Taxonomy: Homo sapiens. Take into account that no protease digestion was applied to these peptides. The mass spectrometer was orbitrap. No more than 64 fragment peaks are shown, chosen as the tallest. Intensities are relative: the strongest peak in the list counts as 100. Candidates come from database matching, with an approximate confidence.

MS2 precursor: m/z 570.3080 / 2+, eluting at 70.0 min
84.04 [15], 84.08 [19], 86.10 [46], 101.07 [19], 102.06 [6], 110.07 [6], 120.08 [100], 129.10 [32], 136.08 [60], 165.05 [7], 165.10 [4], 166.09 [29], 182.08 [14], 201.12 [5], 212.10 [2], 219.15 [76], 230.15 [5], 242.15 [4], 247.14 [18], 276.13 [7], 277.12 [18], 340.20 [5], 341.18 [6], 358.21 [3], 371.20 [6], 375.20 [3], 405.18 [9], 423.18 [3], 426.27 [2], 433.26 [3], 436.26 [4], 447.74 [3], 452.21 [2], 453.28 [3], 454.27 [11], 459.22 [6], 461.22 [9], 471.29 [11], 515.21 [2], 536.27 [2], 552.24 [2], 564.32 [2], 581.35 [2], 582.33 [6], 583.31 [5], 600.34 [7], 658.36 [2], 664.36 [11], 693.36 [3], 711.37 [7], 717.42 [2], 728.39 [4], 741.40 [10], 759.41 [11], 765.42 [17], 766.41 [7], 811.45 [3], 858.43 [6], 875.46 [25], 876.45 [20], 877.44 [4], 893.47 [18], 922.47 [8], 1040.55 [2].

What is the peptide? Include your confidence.
VFQTKIQEF (99%)

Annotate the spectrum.
immonium E-H2O (84.04); immonium K-NH3 (84.08); immonium L/I (86.10); immonium Q (101.07); immonium E (102.06); immonium F (120.08); y1 (166.09); a2 (219.15); int(TK) (230.15); int(IQ) (242.15); b2 (247.14); int(FQ) (276.13); y2-H2O (277.12); int(QTK-H2O) (340.20); int(QTK) (358.21); b3 (375.20); y3-H2O (405.18); y3 (423.18); b4-NH3 (459.22); int(QTKI) (471.29); y4 (536.27); y5 (664.36); b6 (717.42); y6 (765.42); y7-H2O (875.46); y7-NH3 (876.45); y7 (893.47); y8 (1040.55)

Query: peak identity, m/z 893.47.
m/z 893.47 is assigned as y7, that is, the last 7 residues (QTKIQEF), charge 1+.